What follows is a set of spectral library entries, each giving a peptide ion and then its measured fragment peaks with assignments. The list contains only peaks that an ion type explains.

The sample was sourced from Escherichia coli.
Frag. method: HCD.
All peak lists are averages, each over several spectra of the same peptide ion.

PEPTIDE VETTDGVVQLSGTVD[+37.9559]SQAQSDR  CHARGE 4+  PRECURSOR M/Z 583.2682
Mz:101.071; rel:22; id:imm Q
Mz:102.055; rel:21; id:imm E
Mz:112.087; rel:7; id:imm R-17
Mz:158.093; rel:8; id:y1-17
Mz:175.119; rel:100; id:y1
Mz:229.118; rel:42; id:b2
Mz:273.119; rel:10; id:y2-17
Mz:274.103; rel:8; id:internal-TDG
Mz:290.146; rel:7; id:y2
Mz:360.154; rel:6; id:y3-17
Mz:377.176; rel:27; id:y3
Mz:488.208; rel:13; id:y4-17
Mz:505.237; rel:35; id:y4
Mz:576.275; rel:51; id:y5
Mz:585.255; rel:7; id:b6-18
Mz:644.763; rel:6; id:y12^2
Mz:684.312; rel:5; id:b7-18
Mz:687.304; rel:13; id:y6-17
Mz:701.303; rel:10; id:y13^2
Mz:702.328; rel:6; id:b7
Mz:704.333; rel:11; id:y6
Mz:773.357; rel:7; id:y7-18
Mz:791.363; rel:26; id:y7
Mz:814.870; rel:8; id:y15^2
Mz:941.411; rel:6; id:y18-18^2
Conf.: secure

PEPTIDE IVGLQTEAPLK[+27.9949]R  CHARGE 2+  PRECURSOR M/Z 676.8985
Mz:101.071; rel:16; id:imm Q
Mz:102.055; rel:7; id:imm E
Mz:129.102; rel:47; id:internal-VG-28
Mz:143.118; rel:29; id:internal-GL-28
Mz:157.097; rel:13; id:internal-VG
Mz:171.113; rel:13; id:internal-GL
Mz:173.093; rel:8; id:internal-EA-28
Mz:175.119; rel:36; id:y1
Mz:185.165; rel:88; id:a2
Mz:201.087; rel:3; id:internal-EA
Mz:212.102; rel:6; id:internal-QT-18
Mz:213.160; rel:51; id:b2
Mz:230.114; rel:6; id:internal-QT
Mz:242.149; rel:12; id:internal-LQ
Mz:242.186; rel:5; id:a3
Mz:299.171; rel:19; id:internal-GLQ
Mz:331.208; rel:5; id:y2
Mz:355.270; rel:31; id:a4
Mz:383.266; rel:9; id:b4
Mz:398.239; rel:11; id:internal-VGLQ
Mz:400.222; rel:3; id:internal-GLQT
Mz:476.764; rel:19; id:y8-18^2
Mz:485.769; rel:4; id:y8^2
Mz:511.322; rel:3; id:b5
Mz:524.319; rel:7; id:y4-17
Mz:541.345; rel:71; id:y4
Mz:561.815; rel:6; id:y10-18^2
Mz:562.311; rel:6; id:y10-17^2
Mz:611.352; rel:3; id:y11-18^2
Mz:842.472; rel:100; id:y7
Mz:952.518; rel:20; id:y8-18
Mz:953.506; rel:25; id:y8-17
Mz:970.531; rel:79; id:y8
Mz:1083.616; rel:11; id:y9
Mz:1122.629; rel:3; id:y10-18
Mz:1123.604; rel:6; id:y10-17
Mz:1140.635; rel:94; id:y10
Mz:1239.699; rel:6; id:y11
Conf.: secure

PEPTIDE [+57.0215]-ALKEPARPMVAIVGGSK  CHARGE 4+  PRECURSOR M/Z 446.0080
Mz:129.103; rel:66; id:y1-18
Mz:130.087; rel:25; id:y1-17
Mz:147.113; rel:35; id:y1
Mz:157.098; rel:4; id:internal-VG
Mz:157.134; rel:14; id:internal-AI-28
Mz:185.129; rel:9; id:internal-AI
Mz:214.121; rel:3; id:internal-VGG
Mz:214.156; rel:78; id:a2
Mz:216.135; rel:10; id:y2-18
Mz:234.146; rel:20; id:y2
Mz:240.136; rel:5; id:internal-KE-18
Mz:242.151; rel:22; id:b2
Mz:258.145; rel:6; id:internal-KE
Mz:273.155; rel:4; id:y3-18
Mz:291.167; rel:18; id:y3
Mz:301.152; rel:3; id:internal-VGGS
Mz:330.178; rel:9; id:y4-18
Mz:348.189; rel:100; id:y4
Mz:429.248; rel:3; id:y5-18
Mz:499.289; rel:14; id:b4
Mz:526.291; rel:20; id:b9^2
Mz:560.343; rel:13; id:y6
Mz:575.826; rel:24; id:b10^2
Mz:611.344; rel:38; id:b11^2
Mz:631.378; rel:5; id:y7
Mz:652.362; rel:5; id:internal-PARPMV
Mz:1221.676; rel:9; id:b11
Conf.: secure

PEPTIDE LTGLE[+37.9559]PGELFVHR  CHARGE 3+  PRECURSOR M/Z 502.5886
Mz:102.055; rel:12; id:imm E
Mz:110.071; rel:40; id:imm H
Mz:112.087; rel:9; id:imm R-17
Mz:120.081; rel:86; id:imm F
Mz:157.109; rel:5; id:y1-18
Mz:158.093; rel:14; id:y1-17
Mz:175.119; rel:100; id:y1
Mz:187.144; rel:21; id:a2
Mz:197.129; rel:8; id:b2-18
Mz:215.139; rel:14; id:b2
Mz:254.150; rel:6; id:b3-18
Mz:295.151; rel:17; id:y2-17
Mz:312.179; rel:26; id:y2
Mz:394.221; rel:4; id:y3-17
Mz:411.246; rel:25; id:y3
Mz:552.252; rel:9; id:b5
Mz:558.316; rel:33; id:y4
Mz:637.305; rel:12; id:y11-18^2
Mz:646.309; rel:22; id:y11^2
Mz:666.315; rel:13; id:b12^2
Mz:671.399; rel:20; id:y5
Mz:687.828; rel:8; id:y12-18^2
Mz:688.329; rel:8; id:y12-18^2 iso1
Mz:696.831; rel:13; id:y12^2
Mz:782.434; rel:8; id:y6-18
Conf.: secure